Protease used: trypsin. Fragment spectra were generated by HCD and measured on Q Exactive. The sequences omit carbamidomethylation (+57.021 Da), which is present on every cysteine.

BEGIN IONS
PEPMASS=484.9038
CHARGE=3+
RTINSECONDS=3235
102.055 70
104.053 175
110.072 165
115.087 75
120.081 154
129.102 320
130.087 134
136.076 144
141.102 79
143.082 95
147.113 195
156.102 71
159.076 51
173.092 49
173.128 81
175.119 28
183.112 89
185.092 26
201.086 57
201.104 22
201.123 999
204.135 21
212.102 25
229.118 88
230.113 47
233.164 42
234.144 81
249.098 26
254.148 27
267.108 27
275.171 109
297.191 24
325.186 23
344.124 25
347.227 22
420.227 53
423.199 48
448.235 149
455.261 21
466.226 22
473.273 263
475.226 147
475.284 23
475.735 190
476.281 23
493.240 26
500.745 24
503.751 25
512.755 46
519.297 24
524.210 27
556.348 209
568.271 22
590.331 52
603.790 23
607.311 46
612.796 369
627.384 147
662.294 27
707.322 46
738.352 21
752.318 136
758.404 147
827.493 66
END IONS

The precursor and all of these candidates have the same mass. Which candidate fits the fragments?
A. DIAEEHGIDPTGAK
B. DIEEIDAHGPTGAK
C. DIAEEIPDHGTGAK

Result: A, DIAEEHGIDPTGAK. Tally of matched b and y ions: 9 for A, 5 for B and 6 for C.

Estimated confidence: 99%
Peak assignments: 102.055: Imm-E, 110.072: Imm-H, 129.102: y(1)-H2O, 130.087: y(1)-NH3, 147.113: y(1), 159.076: int. TG, 173.092: int. AE-CO, 201.086: int. AE, 201.123: a(2), 212.102: int. TGA-H2O, 229.118: b(2), 230.113: int. TGA, 249.098: int. EH-H2O, 267.108: int. EH, 275.171: y(3), 423.199: int. HGID, 448.235: y(9)(2+), 455.261: y(5)-H2O, 473.273: y(5), 503.751: y(10)-H2O(2+), 512.755: y(10)(2+), 568.271: y(11)-H2O(2+), 603.790: y(12)-H2O(2+), 612.796: y(12)(2+), 752.318: b(7), 758.404: y(8)